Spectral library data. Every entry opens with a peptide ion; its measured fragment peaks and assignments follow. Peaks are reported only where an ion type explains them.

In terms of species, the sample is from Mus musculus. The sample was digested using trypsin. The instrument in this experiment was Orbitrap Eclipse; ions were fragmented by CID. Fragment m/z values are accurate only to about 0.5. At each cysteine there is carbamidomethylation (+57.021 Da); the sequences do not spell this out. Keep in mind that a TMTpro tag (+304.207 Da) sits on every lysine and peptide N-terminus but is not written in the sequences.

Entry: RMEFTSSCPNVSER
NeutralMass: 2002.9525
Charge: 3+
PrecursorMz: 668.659
mz: [1036.45, 1035.42, 949.41, 948.45, 915.17, 862.46, 861.45, 851.16, 807.43, 758.28, 702.44, 701.42, 652.72, 528.99, 361.34]
y: [100, 165, 129, 250, 999, 96, 160, 314, 245, 887, 308, 844, 827, 282, 360]
label: ["y_9 13C", "y_9", "y_8 13C", "y_8", "b_13^2", "y_7 13C", "y_7", "b_12^2", "b_11^2", "b_10^2", "y_6 13C", "y_6", "b_8^2", "b_6^2", "b_3^2"]
Confidence: 0.99

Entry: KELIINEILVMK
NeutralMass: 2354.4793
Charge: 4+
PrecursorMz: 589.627
mz: [887.65, 838.17, 781.71, 745.69, 725.11, 681.57, 603.59, 582.47, 546.98, 452.48, 451.37]
y: [263, 999, 998, 39, 598, 324, 66, 895, 99, 59, 795]
label: ["b_10^2", "b_9^2", "b_8^2", "y_10^2", "b_7^2", "y_3", "b_5^2", "y_2", "b_4^2", "y_1 13C", "y_1"]
Confidence: 0.99

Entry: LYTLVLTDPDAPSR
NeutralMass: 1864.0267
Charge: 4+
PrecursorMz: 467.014
mz: [1223.78, 894.60, 796.68, 795.65, 757.48, 718.42, 683.40, 682.44, 664.52, 643.36, 642.46, 624.39, 603.77, 592.72, 582.39, 581.46, 555.24, 545.94, 536.12, 527.08, 486.44, 448.21, 429.93, 420.97, 418.35, 398.61, 379.53, 359.54, 321.89, 262.36, 180.19]
y: [32, 69, 78, 211, 48, 41, 60, 158, 68, 51, 118, 64, 229, 93, 29, 67, 159, 65, 539, 123, 337, 999, 367, 209, 41, 380, 118, 522, 320, 49, 113]
label: ["b_8", "b_5", "b_4 13C", "b_4", "y_7", "b_10^2", "b_3 13C", "b_3", "b_3-18", "y_6 13C", "y_6", "y_6-18", "b_8-18^2", "y_11^2", "b_2 13C", "b_2", "b_7^2", "b_7-18^2", "y_10^2", "y_10-18^2", "y_9^2", "b_5^2", "y_8^2", "y_8-18^2", "b_1", "b_4^2", "y_7^2", "y_3", "y_6^2", "y_2", "y_3^2"]
Confidence: 0.99